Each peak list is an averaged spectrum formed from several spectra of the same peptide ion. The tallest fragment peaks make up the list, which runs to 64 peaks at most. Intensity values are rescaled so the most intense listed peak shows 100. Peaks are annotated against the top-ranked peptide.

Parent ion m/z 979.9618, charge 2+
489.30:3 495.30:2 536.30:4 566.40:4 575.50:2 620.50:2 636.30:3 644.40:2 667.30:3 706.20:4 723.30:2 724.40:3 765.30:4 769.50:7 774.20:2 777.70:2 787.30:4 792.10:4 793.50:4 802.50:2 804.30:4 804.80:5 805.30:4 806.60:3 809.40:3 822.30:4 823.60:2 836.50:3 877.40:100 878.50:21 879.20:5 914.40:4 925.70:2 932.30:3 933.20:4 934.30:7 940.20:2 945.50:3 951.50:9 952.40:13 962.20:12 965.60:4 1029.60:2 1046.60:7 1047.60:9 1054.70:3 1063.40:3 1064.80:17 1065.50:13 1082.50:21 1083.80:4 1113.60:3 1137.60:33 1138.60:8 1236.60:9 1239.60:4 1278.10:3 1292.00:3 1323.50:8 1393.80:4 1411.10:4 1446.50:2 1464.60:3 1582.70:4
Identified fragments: 495.30 [y4], 667.30 [y6], 877.40 [y8], 1137.60 [y10], 1236.60 [y11], 1582.70 [y15], 636.30 [b6], 723.30 [b7], 822.30 [b8], 1082.50 [b10], 1464.60 [b14], 706.20 [b7-NH3], 804.30 [b8-H2O], 951.50 [b9-H2O], 952.40 [b9-NH3], 1065.50 [b10-NH3], 878.50 [y8 M+1], 1138.60 [y10 M+1]
Proposed peptides: {"NFDGDSSVFIPLTASTC[Carbamidomethyl]K": "almost certain"}
Modified residues: carbamidomethylation on C17
Formula: C85H131N21O30S
Intensity explained: 57%
Protein: Acyl-coenzyme A diphosphatase fit1 (fit1, Q9HGM4)
Protein positions: 129-146
Organism: Schizosaccharomyces pombe
Order not shown by the fragments: N1-D3, G4-S6, F9-I10, P11-L12, T13-A14, S15-K18

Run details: Origin (species): Schizosaccharomyces pombe. For these spectra the fragmentation method was CID. Fragment tolerance: 0.5 m/z.